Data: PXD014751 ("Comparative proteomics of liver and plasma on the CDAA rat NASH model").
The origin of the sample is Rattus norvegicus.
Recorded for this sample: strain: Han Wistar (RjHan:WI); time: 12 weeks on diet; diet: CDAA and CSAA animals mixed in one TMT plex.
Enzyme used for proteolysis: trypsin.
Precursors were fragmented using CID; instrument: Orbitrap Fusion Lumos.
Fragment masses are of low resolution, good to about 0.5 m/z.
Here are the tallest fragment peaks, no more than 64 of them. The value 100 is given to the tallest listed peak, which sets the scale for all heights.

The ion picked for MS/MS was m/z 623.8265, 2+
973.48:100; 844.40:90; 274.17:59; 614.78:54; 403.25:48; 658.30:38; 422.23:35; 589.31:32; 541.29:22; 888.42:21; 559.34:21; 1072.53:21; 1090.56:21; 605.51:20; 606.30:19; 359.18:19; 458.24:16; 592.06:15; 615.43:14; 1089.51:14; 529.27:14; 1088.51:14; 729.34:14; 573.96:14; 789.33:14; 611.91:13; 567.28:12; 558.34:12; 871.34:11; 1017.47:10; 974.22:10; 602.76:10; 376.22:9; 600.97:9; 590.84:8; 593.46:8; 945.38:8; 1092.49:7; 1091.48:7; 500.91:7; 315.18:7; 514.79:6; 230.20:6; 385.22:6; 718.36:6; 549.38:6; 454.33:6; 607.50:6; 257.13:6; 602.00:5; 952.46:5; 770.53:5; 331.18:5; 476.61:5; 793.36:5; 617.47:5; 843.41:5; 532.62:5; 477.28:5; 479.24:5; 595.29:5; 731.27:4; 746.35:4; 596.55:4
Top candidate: [TMT6plex]-EVAEADEVR - almost certain
Molecular formula: C49[13C]4H88N13[15N]O20
Theoretical neutral mass: 1245.6404 Da
Explained intensity: 56%
Bonds covered: 8 of 8
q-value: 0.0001
Observed mass: 1245.638 Da
Order not fixed by the main ion series: none
What each peak is:
973.48:100 [b7]; 844.40:90 [b6]; 274.17:59 [y2]; 614.78:54 [p-H2O 2+]; 403.25:48 [y3]; 658.30:38 [b4]; 422.23:35 [unknown]; 589.31:32 [y5]; 541.29:22 [unknown]; 888.42:21 [y8]; 559.34:21 [unknown]; 1072.53:21 [b8]; 1090.56:21 [unknown]; 605.51:20 [unknown]; 606.30:19 [unknown]; 359.18:19 [b1]; 458.24:16 [b2]; 592.06:15 [unknown]; 615.43:14 [unknown]; 1089.51:14 [unknown]; 529.27:14 [b3]; 1088.51:14 [unknown]; 729.34:14 [b5]; 573.96:14 [unknown]; 789.33:14 [y7]; 611.91:13 [unknown]; 567.28:12 [unknown]; 558.34:12 [unknown]; 871.34:11 [y8-NH3]; 1017.47:10 [unknown]; 974.22:10 [unknown]; 602.76:10 [unknown]; 376.22:9 [unknown]; 600.97:9 [unknown]; 590.84:8 [unknown]; 593.46:8 [unknown]; 945.38:8 [unknown]; 1092.49:7 [unknown]; 1091.48:7 [unknown]; 500.91:7 [unknown]; 315.18:7 [unknown]; 514.79:6 [unknown]; 230.20:6 [unknown]; 385.22:6 [y3-H2O]; 718.36:6 [y6]; 549.38:6 [unknown]; 454.33:6 [unknown]; 607.50:6 [unknown]; 257.13:6 [y2-NH3]; 602.00:5 [unknown]; 952.46:5 [unknown]; 770.53:5 [unknown]; 331.18:5 [a1]; 476.61:5 [unknown]; 793.36:5 [unknown]; 617.47:5 [unknown]; 843.41:5 [unknown]; 532.62:5 [unknown]; 477.28:5 [unknown]; 479.24:5 [unknown]; 595.29:5 [unknown]; 731.27:4 [unknown]; 746.35:4 [unknown]; 596.55:4 [unknown]